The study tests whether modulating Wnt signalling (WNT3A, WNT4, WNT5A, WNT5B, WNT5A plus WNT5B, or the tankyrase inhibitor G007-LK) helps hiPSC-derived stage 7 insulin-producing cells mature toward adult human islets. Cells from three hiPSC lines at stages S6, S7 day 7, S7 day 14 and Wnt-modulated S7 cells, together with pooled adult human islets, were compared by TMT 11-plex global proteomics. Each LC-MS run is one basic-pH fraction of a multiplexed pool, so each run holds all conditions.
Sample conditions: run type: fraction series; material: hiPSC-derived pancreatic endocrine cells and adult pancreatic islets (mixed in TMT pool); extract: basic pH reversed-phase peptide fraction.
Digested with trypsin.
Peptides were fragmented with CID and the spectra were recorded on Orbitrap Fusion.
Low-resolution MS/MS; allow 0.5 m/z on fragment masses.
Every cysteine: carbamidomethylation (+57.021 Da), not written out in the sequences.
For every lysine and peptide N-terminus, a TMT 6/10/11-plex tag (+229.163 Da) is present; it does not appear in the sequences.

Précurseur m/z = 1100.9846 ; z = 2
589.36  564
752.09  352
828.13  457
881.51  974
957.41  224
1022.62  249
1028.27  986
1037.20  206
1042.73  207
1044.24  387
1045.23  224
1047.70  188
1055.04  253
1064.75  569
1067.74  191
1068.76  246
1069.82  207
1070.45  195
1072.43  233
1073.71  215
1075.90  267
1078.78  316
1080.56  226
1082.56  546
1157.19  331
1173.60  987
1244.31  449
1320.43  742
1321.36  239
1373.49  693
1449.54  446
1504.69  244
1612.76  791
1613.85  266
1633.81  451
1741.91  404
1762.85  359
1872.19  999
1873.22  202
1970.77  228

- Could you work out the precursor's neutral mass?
  In daltons, 2199.955, from (m/z − 1.00728) × 2.

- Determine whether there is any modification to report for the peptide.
  No, none to report.

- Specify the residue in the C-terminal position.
  Arginine, symbol R.

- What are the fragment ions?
  1173.60 is b7 | 1028.27 is y8 | 881.51 is b5 | 1612.76 is y12 | 1320.43 is y10 | 1373.49 is b9 | 589.36 is b3 | 828.13 is y6 | 1633.81 is b11 | 1244.31 is b8 | 1449.54 is y11 | 1741.91 is y13 | 1044.24 is b6 | 1762.85 is b12 | 752.09 is b4 | 1157.19 is y9 | 1613.85 is y12 M+1 | 1504.69 is b10 | 1321.36 is y10 M+1 | 957.41 is y7 | 1045.23 is b6 M+1

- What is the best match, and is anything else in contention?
  VMEYEYEAEMEETYR
Assignment confidence: 0.99

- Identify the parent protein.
  YLP motif-containing protein 1 (YLPM1, P49750), residues 1896 to 1910.

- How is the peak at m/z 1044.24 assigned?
  The ion b6 accounts for m/z 1044.24: the first 6 residues (VMEYEY), charge 1+.